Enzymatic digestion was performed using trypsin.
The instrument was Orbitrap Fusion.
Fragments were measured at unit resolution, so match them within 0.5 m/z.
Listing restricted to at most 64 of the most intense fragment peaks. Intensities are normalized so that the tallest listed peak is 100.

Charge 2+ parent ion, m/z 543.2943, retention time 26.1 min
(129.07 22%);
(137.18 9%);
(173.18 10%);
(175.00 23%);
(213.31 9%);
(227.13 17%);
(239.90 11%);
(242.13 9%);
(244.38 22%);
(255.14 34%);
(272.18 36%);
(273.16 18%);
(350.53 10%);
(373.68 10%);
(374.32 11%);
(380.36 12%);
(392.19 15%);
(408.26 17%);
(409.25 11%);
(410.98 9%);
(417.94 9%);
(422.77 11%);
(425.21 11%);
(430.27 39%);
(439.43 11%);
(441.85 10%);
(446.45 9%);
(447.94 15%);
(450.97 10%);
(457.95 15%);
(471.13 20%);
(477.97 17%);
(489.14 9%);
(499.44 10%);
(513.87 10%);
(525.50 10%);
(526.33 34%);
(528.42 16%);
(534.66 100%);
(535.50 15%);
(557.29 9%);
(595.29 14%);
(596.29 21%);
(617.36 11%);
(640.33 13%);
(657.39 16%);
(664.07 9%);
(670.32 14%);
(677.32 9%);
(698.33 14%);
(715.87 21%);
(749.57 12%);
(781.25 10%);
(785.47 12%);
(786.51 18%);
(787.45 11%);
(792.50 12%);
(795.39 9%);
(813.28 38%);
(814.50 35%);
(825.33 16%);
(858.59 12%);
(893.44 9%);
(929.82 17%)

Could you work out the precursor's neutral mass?
The expression (m/z − 1.00728) × 2 evaluates to 1084.574 Da.

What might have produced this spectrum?
RASGGINSAPR
Match confidence: high
Runners-up: -

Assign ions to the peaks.
prec-H2O²⁺ at 534.66; y4 at 430.27; y2 at 272.18; y2-NH3 at 255.14; y1 at 175.00; a1 at 129.07; y6 at 657.39; y6-NH3 at 640.33; y9 at 858.59; b10-H2O at 893.44

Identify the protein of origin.
F7F22.4 (Q9SHN6), residues 70 to 80; it is shared, with other genes numbering 4.

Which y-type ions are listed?
y1, y2, y4, y6 and y9.